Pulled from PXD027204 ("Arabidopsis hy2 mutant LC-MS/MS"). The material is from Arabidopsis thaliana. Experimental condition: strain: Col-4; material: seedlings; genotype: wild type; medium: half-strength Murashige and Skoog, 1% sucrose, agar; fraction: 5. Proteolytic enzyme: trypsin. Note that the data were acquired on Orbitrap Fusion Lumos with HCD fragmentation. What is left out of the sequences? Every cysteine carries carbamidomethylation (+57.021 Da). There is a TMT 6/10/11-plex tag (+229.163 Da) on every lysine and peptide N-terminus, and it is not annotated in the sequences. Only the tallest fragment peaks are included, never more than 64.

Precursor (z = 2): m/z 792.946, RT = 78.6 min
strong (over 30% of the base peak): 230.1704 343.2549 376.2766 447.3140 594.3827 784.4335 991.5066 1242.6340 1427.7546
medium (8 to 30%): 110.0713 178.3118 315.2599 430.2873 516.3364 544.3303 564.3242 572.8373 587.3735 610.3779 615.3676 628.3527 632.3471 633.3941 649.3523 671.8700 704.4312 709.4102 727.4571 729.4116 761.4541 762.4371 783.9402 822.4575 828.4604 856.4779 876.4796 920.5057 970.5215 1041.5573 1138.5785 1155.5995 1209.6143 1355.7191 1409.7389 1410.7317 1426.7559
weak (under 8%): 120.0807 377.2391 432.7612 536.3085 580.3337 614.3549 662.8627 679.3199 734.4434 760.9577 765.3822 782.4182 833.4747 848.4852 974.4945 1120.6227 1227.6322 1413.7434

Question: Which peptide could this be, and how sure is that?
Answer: LSNANFDFAK (firm)

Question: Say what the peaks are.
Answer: 120.0807 -> imm(F), 230.1704 -> tag ion, 315.2599 -> a1, 343.2549 -> b1, 376.2766 -> y1, 430.2873 -> b2, 447.3140 -> y2, 516.3364 -> a3, 544.3303 -> b3, 587.3735 -> a4, 594.3827 -> y3, 615.3676 -> b4, 709.4102 -> y4, 729.4116 -> b5, 783.9402 -> precursor-H2O(2+), 784.4335 -> precursor-NH3(2+), 848.4852 -> a6, 856.4779 -> y5, 876.4796 -> b6, 970.5215 -> y6, 991.5066 -> b7, 1041.5573 -> y7, 1138.5785 -> b8, 1155.5995 -> y8, 1209.6143 -> b9, 1242.6340 -> y9